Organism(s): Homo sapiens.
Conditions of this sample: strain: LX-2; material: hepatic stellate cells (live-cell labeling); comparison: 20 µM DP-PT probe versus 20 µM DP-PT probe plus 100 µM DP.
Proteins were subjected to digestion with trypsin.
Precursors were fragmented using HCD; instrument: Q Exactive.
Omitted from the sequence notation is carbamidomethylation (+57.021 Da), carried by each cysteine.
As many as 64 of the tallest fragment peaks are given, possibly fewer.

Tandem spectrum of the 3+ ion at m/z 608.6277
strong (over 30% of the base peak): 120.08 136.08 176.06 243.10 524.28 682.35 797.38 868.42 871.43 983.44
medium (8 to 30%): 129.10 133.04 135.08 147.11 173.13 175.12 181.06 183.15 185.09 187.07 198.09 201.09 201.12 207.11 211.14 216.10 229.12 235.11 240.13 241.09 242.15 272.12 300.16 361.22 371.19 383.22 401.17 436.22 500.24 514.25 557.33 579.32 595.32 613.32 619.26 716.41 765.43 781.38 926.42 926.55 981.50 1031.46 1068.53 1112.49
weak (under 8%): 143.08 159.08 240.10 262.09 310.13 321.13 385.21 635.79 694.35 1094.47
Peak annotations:
175.12 → y1 +R
361.22 → y3 +SV
524.28 → y4 +Y
595.32 → y5 +A
682.35 → y6 +S
797.38 → y7 +D
926.42 → y8 +E
983.44 → y9 +G
1112.49 → y10 +E
229.12 → b2 +VE
300.16 → b3 +A
371.19 → b4 +A
500.24 → b5 +E
613.32 → b6 +I
1094.47 → y10-H2O
201.12 → a2
272.12 → internal EAA
385.21 → internal AAEI
401.17 → internal EAAE
136.08 → immonium Y
Interpretation: VEAAEIVEGEDSAYSVR (99%)
Mods: none
Mass error: +1.5 ppm
Share of listed intensity explained: 36%
Bond coverage: 14 of 16
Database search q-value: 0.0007
Species: Homo sapiens
Neutral mass: 1822.861 Da